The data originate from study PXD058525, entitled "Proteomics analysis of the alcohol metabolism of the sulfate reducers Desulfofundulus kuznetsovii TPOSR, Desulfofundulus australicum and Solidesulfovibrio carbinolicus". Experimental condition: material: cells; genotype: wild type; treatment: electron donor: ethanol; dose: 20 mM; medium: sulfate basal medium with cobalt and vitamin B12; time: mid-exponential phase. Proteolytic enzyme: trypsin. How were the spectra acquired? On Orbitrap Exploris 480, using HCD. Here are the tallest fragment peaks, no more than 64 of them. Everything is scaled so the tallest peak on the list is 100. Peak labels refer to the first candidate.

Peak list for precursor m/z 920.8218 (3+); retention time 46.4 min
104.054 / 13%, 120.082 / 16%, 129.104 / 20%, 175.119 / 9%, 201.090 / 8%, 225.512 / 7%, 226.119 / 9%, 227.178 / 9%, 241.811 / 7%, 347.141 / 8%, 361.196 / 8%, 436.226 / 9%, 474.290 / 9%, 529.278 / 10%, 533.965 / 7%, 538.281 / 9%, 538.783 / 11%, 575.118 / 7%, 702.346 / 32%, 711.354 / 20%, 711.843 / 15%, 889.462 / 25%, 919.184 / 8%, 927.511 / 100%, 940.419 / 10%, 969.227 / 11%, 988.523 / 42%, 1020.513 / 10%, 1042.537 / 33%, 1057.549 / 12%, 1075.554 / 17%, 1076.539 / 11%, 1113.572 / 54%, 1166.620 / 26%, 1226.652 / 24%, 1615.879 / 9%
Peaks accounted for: y1 +R at 175.119 | y3 +LW at 474.290 | y8 at 927.511 | y9 +D at 1042.537 | y10 +A at 1113.572 | y11 +L at 1226.652 | b3 +RFG at 361.196 | b8 at 889.462 | b9 +V at 988.523 | b10 +S at 1075.554 | b10^2 at 538.281 | b13^2 +MQS at 711.354 | b8-18^2 at 436.226 | b10-18 at 1057.549 | b10-18^2 at 529.278 | b13-18^2 at 702.346 | int(SMQ) at 347.141 | Imm-M at 104.054 | Imm-F at 120.082 | b10^2+i at 538.783
Call: RFGDNLSVVSMQSLLADPDAAVLWR
Estimated confidence: 90%
Could also be: none in contention
Modifications: none
Calculated monoisotopic mass: 2759.4065 Da
Precursor mass error: +13.4 ppm
Intensity explained: 72%
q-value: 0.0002